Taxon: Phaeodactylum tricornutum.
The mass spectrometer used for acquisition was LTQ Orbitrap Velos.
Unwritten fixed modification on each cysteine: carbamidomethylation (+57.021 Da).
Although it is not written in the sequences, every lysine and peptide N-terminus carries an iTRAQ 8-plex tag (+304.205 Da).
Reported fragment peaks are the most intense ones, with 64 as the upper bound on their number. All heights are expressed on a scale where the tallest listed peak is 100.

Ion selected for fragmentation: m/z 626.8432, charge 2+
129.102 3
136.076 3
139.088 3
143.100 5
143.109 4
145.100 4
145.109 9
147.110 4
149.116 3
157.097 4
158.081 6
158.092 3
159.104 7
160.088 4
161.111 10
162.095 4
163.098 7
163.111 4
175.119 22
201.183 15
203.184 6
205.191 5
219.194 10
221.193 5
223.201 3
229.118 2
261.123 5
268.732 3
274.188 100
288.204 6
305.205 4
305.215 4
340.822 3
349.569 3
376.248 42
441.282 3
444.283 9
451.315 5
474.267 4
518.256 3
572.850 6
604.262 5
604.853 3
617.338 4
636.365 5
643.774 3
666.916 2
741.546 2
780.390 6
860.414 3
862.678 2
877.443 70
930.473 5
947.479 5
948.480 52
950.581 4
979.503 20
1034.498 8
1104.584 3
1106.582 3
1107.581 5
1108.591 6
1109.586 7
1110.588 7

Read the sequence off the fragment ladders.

Converting the precursor at m/z 626.8432 (2+) to neutral mass gives 1251.672 Da.

y ladder (C-terminus first), start = water + proton (19.018):
y1 175.119: +156.101 = R
y2 274.188: +99.069 = V
y4 518.256: +244.068 = a gap (could be D + E, in either order)
y6 780.390: +262.134 = a gap (could be V + Y, in either order)
y7 877.443: +97.053 = P
How far from the last y ion to MH+? 375.24 = A with the terminal +304.21

b series, N-terminal end first, starting from the mass of a proton (1.007):
b1 376.248: +375.241 = A with the terminal +304.21
b3 636.365: +260.117 = a gap (could be L/I + M(+15.99), or P + Y, in either order)
b ion 979.503: +343.138 = residues not identified by this step
Interval from the last b ion to the full peptide (MH+ less H2O): 255.17 = a gap (could be R + V, in either order)

Between the cleavages of b 636.365 and y 780.390, by the precursor mass: 163.07 = Y
Between the cleavages of b 636.365 and y 518.256, by the precursor mass: 99.07 = V

These singly charged ions give only part of the sequence: APYV[244.068 Da]VR.

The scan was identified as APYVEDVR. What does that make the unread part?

244.068 = ED (calculated 244.070)
Whole peptide: calculated 1251.677 Da, measured 1251.672.

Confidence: almost certain
Fragment matches: 274.188 is y2, 877.443 is y7, 376.248 is b1, 175.119 is y1, 979.503 is b6, 780.390 is y6, 636.365 is b3, 261.123 is PY internal, 604.262 is PYVED internal, 305.215 is cleaved tag, 518.256 is y4, 158.092 is y1-NH3, 136.076 is Imm-Y, 860.414 is y7-NH3, 229.118 is VE internal